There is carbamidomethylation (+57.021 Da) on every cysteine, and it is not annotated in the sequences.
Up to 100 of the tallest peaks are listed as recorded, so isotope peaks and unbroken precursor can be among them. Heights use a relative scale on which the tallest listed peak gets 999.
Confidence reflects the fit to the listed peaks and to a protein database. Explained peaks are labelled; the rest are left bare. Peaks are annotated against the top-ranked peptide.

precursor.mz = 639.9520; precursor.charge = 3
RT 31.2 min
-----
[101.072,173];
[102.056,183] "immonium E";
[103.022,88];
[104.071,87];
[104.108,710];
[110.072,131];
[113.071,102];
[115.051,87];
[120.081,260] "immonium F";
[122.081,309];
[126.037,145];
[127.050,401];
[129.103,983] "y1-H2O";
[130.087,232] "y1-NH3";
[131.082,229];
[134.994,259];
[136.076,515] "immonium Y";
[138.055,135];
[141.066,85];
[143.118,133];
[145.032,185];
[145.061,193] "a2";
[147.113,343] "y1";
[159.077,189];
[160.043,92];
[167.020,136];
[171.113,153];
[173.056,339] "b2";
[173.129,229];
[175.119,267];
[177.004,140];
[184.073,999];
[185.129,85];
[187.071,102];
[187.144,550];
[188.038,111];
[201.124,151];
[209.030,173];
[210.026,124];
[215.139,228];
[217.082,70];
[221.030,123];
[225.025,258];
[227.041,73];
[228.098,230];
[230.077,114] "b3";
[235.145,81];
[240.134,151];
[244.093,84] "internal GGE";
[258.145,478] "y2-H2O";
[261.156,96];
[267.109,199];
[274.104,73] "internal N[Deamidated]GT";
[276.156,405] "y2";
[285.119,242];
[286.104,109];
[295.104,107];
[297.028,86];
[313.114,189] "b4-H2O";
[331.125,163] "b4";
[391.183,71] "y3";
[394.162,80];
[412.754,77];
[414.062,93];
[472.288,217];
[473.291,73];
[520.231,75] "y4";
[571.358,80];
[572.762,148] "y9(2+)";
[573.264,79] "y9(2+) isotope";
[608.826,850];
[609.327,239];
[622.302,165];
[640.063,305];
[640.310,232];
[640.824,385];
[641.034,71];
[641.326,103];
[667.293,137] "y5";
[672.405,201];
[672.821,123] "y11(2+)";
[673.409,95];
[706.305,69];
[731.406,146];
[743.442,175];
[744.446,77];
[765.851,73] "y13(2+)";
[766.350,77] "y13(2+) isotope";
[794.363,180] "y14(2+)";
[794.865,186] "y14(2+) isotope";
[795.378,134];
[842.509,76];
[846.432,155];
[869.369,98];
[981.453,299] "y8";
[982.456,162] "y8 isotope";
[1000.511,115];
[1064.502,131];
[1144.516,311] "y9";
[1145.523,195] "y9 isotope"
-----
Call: GN[Deamidated]GTGGESIYGEKFEDEK
P(correct): 0.98
Competing matches: none close
PTMs: deamidation on N2; Formula: C81H120N20O34; Monoisotopic mass: 1916.8276 Da; Precursor error: +3.4 ppm; Intensity explained: 33%; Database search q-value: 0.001; Residues the ladder does not order: G1-N2, G6-E7, S8-I9, G11-K13

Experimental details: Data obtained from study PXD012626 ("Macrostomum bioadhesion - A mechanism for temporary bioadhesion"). Taxon: Macrostomum lignano. Conditions of this sample: strain: DV1. The peptides come from proteins digested with trypsin. The mass spectrometer used was Q Exactive, with HCD as the fragmentation method.